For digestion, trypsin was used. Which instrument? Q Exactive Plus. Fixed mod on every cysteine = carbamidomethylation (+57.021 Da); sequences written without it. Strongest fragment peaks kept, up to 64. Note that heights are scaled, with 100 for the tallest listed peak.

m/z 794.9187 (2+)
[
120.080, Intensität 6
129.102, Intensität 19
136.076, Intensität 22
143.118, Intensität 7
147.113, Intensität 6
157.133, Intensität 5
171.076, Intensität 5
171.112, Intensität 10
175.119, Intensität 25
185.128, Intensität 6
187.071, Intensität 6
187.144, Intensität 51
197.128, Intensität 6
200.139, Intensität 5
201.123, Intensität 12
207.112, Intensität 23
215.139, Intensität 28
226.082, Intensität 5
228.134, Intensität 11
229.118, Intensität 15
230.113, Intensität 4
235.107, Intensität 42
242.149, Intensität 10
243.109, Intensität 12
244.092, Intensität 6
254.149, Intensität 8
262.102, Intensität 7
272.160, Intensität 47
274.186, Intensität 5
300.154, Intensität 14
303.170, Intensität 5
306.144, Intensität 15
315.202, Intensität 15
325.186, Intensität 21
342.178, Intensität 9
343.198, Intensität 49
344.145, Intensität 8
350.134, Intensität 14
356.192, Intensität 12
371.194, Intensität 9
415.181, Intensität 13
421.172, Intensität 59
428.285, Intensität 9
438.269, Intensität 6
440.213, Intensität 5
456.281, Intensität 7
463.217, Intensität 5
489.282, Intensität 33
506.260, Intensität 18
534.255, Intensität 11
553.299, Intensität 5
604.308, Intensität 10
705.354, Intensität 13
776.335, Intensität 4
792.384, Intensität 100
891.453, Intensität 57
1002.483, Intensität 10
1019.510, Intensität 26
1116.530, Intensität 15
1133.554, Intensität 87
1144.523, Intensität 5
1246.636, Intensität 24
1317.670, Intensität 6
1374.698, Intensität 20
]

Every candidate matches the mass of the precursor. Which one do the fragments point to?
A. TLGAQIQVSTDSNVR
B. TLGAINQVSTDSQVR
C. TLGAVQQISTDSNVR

Chosen: B (TLGAINQVSTDSQVR).

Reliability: very strong
What each peak is: [(175.119, "y1"), (274.186, "y2"), (489.282, "y4"), (604.308, "y5"), (705.354, "y6"), (792.384, "y7"), (891.453, "y8"), (1019.510, "y9"), (1133.554, "y10"), (1246.636, "y11"), (1317.670, "y12"), (1374.698, "y13"), (215.139, "b2"), (272.160, "b3"), (343.198, "b4"), (456.281, "b5"), (1002.483, "y9-NH3"), (1116.530, "y10-NH3"), (197.128, "b2-H2O"), (254.149, "b3-H2O"), (325.186, "b4-H2O"), (438.269, "b5-H2O"), (553.299, "b6-NH3"), (187.144, "a2"), (315.202, "a4"), (428.285, "a5"), (143.118, "internal LG-CO"), (157.133, "internal AI-CO"), (171.112, "internal LG"), (185.128, "internal AI"), (200.139, "internal IN-CO"), (228.134, "internal IN"), (242.149, "internal LGA"), (243.109, "internal NQ"), (342.178, "internal NQV"), (356.192, "internal INQ")]